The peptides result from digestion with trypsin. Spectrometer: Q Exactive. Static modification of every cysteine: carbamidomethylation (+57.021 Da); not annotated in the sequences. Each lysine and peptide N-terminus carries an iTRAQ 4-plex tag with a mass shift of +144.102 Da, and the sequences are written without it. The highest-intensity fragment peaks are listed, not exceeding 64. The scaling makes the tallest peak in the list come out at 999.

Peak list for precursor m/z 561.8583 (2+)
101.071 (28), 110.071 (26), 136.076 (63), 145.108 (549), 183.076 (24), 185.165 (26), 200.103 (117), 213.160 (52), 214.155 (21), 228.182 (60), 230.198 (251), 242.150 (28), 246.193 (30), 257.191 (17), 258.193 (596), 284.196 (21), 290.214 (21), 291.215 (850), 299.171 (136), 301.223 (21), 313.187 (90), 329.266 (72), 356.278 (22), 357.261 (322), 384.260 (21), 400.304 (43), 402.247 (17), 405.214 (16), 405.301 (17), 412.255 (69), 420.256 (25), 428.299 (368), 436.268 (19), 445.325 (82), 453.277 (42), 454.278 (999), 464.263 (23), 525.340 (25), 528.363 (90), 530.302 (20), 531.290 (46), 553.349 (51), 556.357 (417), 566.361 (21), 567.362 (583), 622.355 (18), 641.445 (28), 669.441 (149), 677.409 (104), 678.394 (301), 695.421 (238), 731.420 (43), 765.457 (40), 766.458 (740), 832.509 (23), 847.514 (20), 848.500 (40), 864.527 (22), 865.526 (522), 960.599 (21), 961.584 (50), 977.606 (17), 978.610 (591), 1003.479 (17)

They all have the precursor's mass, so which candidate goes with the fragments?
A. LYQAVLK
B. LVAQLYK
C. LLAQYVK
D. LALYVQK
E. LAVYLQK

The answer is B. Matching the b and y ions to the spectrum gives 4 for A, 12 for B, 5 for C, 4 for D and 6 for E.

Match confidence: very high, 99%
Fragment assignments:
- y1, 291.215
- y2, 454.278
- y3, 567.362
- y4, 695.421
- y5, 766.458
- y6, 865.526
- b1, 258.193
- b2, 357.261
- b3, 428.299
- b4, 556.357
- b5, 669.441
- b6, 832.509
- y2-H2O, 436.268
- y4-H2O, 677.409
- y4-NH3, 678.394
- y6-NH3, 848.500
- a1, 230.198
- a2, 329.266
- a3, 400.304
- a4, 528.363
- a5, 641.445
- p-NH3++, 553.349
- int. AQ, 200.103
- int. QL-CO, 214.155
- int. QL, 242.150
- int. VAQ, 299.171
- int. AQL, 313.187
- int. QLY, 405.214
- int. VAQL, 412.255
- imm. Q, 101.071
- imm. Y, 136.076
- cleaved tag, 145.108